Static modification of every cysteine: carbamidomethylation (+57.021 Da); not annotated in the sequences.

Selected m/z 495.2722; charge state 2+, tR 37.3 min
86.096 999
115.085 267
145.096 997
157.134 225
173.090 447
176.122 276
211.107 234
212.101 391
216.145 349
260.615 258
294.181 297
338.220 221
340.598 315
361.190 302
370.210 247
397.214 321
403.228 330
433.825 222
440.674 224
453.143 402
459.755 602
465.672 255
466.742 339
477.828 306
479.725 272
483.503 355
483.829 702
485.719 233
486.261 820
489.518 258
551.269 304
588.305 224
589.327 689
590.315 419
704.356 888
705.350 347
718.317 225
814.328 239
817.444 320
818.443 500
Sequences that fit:
* ATLDSVVER, 0.90
Mods: none; Molecular formula: C41H72N12O16; Calculated monoisotopic mass: 988.5189 Da; Error: +11.0 ppm; Bond coverage: 5 of 8; Protein's organism: Haloferax mediterranei; Observed mass: 988.530 Da; Residues the ladder does not order: S5-V6, V7-R9
Annotation: 86.096 imm L/I; 145.096 a2; 704.356 y6; 486.261 precursor-H2O^2+; 589.327 y5; 459.755 y8^2+; 173.090 b2; 403.228 y3; 817.444 y7

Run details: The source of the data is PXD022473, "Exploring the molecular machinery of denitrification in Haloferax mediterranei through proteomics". Origin (species): Haloferax mediterranei ATCC 33500. Protease used: trypsin. The method of fragmentation was CID.